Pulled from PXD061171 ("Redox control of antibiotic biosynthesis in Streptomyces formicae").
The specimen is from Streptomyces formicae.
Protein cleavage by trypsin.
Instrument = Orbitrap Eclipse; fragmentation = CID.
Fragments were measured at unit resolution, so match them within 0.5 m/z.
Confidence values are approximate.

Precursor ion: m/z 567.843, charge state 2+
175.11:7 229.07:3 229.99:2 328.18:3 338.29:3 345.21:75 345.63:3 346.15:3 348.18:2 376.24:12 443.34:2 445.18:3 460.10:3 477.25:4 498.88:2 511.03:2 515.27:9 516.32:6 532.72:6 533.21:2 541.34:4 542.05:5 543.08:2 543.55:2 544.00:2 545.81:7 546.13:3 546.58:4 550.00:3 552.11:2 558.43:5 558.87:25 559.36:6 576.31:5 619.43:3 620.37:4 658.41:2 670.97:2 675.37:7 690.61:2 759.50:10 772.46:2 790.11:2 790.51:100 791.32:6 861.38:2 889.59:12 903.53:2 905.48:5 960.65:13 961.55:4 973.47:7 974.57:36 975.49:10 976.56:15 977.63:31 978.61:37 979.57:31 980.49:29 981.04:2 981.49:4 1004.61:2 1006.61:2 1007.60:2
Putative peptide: (tmtpro)-ATVVDVAR [0.99]
Modifications: a TMTpro tag on the N-terminus
Elemental formula: C43[13C]7H88N12[15N]2O15
Calculated monoisotopic mass: 1133.6729 Da
Intensity explained: 49%
Cleavages seen: 7 of 7
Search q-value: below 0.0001
Neutral mass: 1133.671 Da
What each peak is:
175.11: y(1)
229.07: y(2)-17
328.18: y(3)-17
345.21: y(3)
376.24: b(1)
460.10: y(4)
477.25: b(2)
541.34: y(5)-18
558.43: b(3)-18
558.87: prec-18(2+)
576.31: b(3)
658.41: y(6)
675.37: b(4)
759.50: y(7)
772.46: b(5)-18
790.51: b(5)
791.32: b(5) 13C
889.59: b(6)
960.65: b(7)
961.55: b(7) 13C